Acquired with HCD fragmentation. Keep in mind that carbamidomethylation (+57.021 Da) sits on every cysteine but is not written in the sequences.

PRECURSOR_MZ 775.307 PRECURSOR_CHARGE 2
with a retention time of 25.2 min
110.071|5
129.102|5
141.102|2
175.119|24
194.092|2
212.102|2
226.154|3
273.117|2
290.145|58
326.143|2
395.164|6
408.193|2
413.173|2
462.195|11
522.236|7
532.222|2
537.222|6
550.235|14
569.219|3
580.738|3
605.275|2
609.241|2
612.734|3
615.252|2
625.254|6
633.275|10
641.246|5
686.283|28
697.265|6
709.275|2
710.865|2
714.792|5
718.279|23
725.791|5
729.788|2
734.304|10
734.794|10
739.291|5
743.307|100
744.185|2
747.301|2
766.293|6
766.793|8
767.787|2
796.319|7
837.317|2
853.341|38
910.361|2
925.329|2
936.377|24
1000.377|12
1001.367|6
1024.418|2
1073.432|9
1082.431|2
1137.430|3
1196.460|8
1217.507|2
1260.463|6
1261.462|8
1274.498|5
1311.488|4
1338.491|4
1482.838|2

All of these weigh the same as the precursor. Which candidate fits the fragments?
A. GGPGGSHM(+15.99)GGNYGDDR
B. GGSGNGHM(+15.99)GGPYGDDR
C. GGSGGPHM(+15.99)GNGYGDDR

Result: A, GGPGGSHM(+15.99)GGNYGDDR. Matched b and y ions per candidate: 20 for A, 6 for B and 14 for C.

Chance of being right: 0.99
Annotated peaks: precursor-CH4SO²⁺ 743.307, y2 290.145, y8 853.341, y14-CH4SO²⁺ 686.283, y1 175.119, y9-CH4SO 936.377, y14²⁺ 718.279, b7 550.235, y9 1000.377, y4 462.195, y10-CH4SO 1073.432, precursor-NH3²⁺ 766.793, b14-CH4SO 1196.460, b14 M+1 1261.462, a7 522.236, y7 796.319, b6-H2O 395.164, y10-CH4SO²⁺ 537.222, y5 625.254, b14 1260.463, b8 697.265, precursor-H2O²⁺ 766.293, y12²⁺ 641.246, imm H 110.071, y6 739.291, b15-CH4SO 1311.488, y13 1338.491, y10²⁺ 569.219, y11-CH4SO²⁺ 580.738, y11²⁺ 612.734, y10 1137.430, b5 326.143, y2-NH3 273.117, b7-H2O 532.222, b3-H2O 194.092, b6 413.173, b3 212.102, b12-CH4SO 1024.418, y14-H2O²⁺ 709.275